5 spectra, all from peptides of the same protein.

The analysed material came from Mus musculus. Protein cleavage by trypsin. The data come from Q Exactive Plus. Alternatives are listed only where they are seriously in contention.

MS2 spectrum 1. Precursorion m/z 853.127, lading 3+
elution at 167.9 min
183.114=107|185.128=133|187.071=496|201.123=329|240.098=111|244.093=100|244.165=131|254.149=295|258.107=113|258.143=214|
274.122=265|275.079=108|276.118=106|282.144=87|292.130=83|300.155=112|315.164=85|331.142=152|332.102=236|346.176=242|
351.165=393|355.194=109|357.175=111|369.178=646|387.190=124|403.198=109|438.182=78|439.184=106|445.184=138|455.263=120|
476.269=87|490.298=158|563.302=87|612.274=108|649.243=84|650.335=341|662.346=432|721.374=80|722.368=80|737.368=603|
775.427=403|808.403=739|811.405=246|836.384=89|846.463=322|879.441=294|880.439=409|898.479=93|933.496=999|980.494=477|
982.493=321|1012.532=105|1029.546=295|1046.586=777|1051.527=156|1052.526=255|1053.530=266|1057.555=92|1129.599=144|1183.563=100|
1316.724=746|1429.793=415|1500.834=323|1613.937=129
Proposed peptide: EGISINC[+57.0215]GLLALGNVISALGDQSKK
Confidence: high
Annotation:
int. IS-H2O 183.114
int. LA 185.128
b2 187.071
int. IS 201.123
int. DQ 244.093
int. GIS 258.143
int. NC[+57.0215] 275.079
b3-H2O 282.144
b3 300.155
int. SIN 315.164
int. C[+57.0215]GL 331.142
int. NC[+57.0215]G 332.102
int. ALGD 357.175
b4-H2O 369.178
b4 387.190
int. INC[+57.0215]G 445.184
y4 490.298
y6 662.346
y7 775.427
y8 846.463
y9 933.496
y20^2 1029.546
y10 1046.586
b10 1057.555
y22^2 1129.599
y13 1316.724
y14 1429.793
y15 1500.834
y16 1613.937

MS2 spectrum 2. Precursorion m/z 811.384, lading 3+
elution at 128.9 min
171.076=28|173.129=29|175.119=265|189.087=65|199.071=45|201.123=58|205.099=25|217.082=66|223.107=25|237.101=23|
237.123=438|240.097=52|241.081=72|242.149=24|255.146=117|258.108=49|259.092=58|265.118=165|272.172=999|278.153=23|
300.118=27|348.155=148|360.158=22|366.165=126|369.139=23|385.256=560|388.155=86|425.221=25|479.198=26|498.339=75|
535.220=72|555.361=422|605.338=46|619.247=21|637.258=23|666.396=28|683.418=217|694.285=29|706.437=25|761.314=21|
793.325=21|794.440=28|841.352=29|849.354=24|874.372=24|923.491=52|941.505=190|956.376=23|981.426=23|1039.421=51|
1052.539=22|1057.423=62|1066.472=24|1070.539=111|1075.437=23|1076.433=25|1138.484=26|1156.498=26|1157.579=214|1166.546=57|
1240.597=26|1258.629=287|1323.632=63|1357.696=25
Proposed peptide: TYTMGTGFDTVTSEEEQGIIPR
Confidence: high
Annotation:
int. TS-H2O 171.076
int. TV-CO 173.129
y1 175.119
int. TS 189.087
int. DT-H2O 199.071
int. TV 201.123
int. GF 205.099
int. DT 217.082
a2 237.123
int. EQ-H2O 240.097
int. EE-H2O 241.081
y2-NH3 255.146
int. EQ 258.108
int. EE 259.092
b2 265.118
y2 272.172
b3-H2O 348.155
b3 366.165
y3 385.256
b4-H2O 479.198
y4 498.339
y5 555.361
b6-H2O 637.258
y6-NH3 666.396
y6 683.418
b7-H2O 694.285
b8-H2O 841.352
y8-H2O 923.491
y8 941.505
b9-H2O 956.376
y9-H2O 1052.539
b10-H2O 1057.423
y9 1070.539
b10 1075.437
b10 M+1 1076.433
b11-H2O 1156.498
y10 1157.579
y11 1258.629
y12 1357.696

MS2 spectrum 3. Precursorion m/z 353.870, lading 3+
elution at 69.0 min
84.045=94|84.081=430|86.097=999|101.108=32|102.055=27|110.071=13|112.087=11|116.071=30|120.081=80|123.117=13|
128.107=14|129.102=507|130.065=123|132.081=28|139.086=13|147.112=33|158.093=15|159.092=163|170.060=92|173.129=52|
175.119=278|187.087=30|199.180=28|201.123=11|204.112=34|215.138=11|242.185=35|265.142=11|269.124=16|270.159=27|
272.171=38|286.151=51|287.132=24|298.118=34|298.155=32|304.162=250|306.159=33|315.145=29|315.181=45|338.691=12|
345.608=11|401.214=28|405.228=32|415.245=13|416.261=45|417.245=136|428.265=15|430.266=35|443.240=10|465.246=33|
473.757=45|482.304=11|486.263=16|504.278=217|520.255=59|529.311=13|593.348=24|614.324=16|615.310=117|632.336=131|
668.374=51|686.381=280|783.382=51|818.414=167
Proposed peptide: LKWQSLER
Confidence: high
Annotation:
immonium E-H2O 84.045
immonium K-NH3 84.081
immonium L/I 86.097
immonium K 101.108
immonium E 102.055
immonium R-NH3 112.087
y1-NH3 158.093
immonium W 159.092
int. SL-CO 173.129
y1 175.119
int. SL 201.123
b2 242.185
y2-H2O 286.151
y2-NH3 287.132
y2 304.162
int. WQ 315.145
int. KW 315.181
y3 417.245
b3 428.265
b7^2 443.240
y7-NH3^2 465.246
y7^2 473.757
y4-H2O 486.263
y4 504.278
y5-H2O 614.324
y5-NH3 615.310
y5 632.336
y6 818.414

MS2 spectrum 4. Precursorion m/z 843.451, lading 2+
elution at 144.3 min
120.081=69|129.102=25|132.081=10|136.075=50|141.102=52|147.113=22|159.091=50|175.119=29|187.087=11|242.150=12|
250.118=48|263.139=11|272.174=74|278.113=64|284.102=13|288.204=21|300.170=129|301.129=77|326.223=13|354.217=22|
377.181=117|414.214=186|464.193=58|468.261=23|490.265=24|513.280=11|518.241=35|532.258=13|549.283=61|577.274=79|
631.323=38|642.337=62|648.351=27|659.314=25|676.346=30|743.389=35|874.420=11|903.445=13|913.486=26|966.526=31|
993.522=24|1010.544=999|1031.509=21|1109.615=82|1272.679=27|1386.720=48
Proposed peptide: LWNYVPGLTPC[+57.0215]LPR
Confidence: fairly high
Annotation:
immonium Y 136.075
immonium W 159.091
y1 175.119
int. NY-CO 250.118
int. YV 263.139
y2 272.174
int. NY 278.113
b2 300.170
int. WN 301.129
int. NYV 377.181
b3 414.214
int. WNY 464.193
a4 549.283
b4 577.274
y5 642.337
a5 648.351
b5-NH3 659.314
b5 676.346
y6 743.389
y8 913.486
y9-NH3 993.522
y9 1010.544
y10 1109.615
y11 1272.679
y12 1386.720

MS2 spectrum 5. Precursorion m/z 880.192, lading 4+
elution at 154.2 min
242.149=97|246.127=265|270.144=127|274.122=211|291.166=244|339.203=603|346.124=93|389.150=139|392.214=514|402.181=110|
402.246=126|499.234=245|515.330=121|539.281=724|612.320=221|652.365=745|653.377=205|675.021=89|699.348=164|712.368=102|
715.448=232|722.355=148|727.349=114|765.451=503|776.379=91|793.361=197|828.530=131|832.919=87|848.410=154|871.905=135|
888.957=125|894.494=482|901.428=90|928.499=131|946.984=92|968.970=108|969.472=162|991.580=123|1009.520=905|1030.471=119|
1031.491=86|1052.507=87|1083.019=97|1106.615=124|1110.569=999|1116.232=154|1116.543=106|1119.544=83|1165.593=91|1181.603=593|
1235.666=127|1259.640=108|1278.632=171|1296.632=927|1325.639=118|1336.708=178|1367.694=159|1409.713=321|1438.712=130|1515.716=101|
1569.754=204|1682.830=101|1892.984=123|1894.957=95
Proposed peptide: TAPLQC[+57.0215]ISMAEGHTKPILC[+57.0215]LDATDELLFTGSK
Confidence: high
Annotation:
a3 242.149
int. C[+57.0215]I-CO 246.127
b3 270.144
int. C[+57.0215]I 274.122
y3 291.166
int. PLQ 339.203
int. TDE 346.124
int. C[+57.0215]LD 389.150
y4 392.214
int. LQC[+57.0215] 402.181
int. PLQC[+57.0215] 499.234
y5 539.281
int. PLQC[+57.0215]I 612.320
y6 652.365
int. PLQC[+57.0215]IS 699.348
int. PILC[+57.0215]LD 712.368
y7 765.451
y14-H2O^2 776.379
y15-H2O^2 832.919
y8 894.494
y17^2 946.984
y9 1009.520
y10 1110.569
y11 1181.603
y12-H2O 1278.632
y12 1296.632
y13 1409.713
y14 1569.754
y15 1682.830
y17 1892.984

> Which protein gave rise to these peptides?
Kinesin-like protein KIF21B (Kif21b, Q9QXL1).